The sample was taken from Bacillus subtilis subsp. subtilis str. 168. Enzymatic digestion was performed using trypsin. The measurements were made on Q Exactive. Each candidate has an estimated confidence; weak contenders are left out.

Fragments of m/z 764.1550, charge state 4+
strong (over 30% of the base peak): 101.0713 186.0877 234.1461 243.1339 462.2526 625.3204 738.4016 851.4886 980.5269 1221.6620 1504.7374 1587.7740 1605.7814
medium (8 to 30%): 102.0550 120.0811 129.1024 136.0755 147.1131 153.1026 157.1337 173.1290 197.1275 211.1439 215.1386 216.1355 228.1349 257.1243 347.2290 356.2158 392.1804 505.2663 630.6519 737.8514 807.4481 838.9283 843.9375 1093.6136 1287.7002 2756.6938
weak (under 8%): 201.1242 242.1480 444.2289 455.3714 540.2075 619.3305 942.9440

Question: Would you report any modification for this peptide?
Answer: No, none to report.

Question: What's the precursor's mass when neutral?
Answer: 3052.591 Da; that is (m/z − 1.00728) times 4.

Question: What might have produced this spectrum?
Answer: IPGFAAIHPLQDEDTVQGALELLYDLSK
ID confidence: high

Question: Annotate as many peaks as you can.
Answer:
m/z 147.1131: y1 +K
m/z 234.1461: y2 +S
m/z 347.2290: y3 +L
m/z 462.2526: y4 +D
m/z 625.3204: y5 +Y
m/z 738.4016: y6 +L
m/z 851.4886: y7 +L
m/z 980.5269: y8 +E
m/z 1093.6136: y9 +L
m/z 1221.6620: y11 +GA
m/z 211.1439: b2 +IP
m/z 807.4481: b8
m/z 1504.7374: b14
m/z 1605.7814: b15 +T
m/z 129.1024: y1-H2O
m/z 216.1355: y2-H2O
m/z 1587.7740: b15-H2O
m/z 843.9375: b16-H2O^2
m/z 173.1290: int. TV-CO
m/z 186.0877: int. QG
m/z 201.1242: int. TV
m/z 215.1386: int. LE-CO
m/z 228.1349: int. VQ
m/z 242.1480: int. LQ
m/z 243.1339: int. LE
m/z 257.1243: int. QGA
m/z 356.2158: int. LEL
m/z 392.1804: int. LYD
m/z 505.2663: int. LLYD
m/z 101.0713: Imm-Q
m/z 102.0550: Imm-E
m/z 120.0811: Imm-F
m/z 136.0755: Imm-Y

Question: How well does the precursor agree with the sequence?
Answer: Expected m/z 764.1512; deviation +5.0 ppm.

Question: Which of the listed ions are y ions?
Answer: y1, y2, y3, y4, y5, y6, y7, y8, y9 and y11.

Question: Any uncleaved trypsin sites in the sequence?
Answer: None present.

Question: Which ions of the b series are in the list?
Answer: b2, b8, b14 and b15.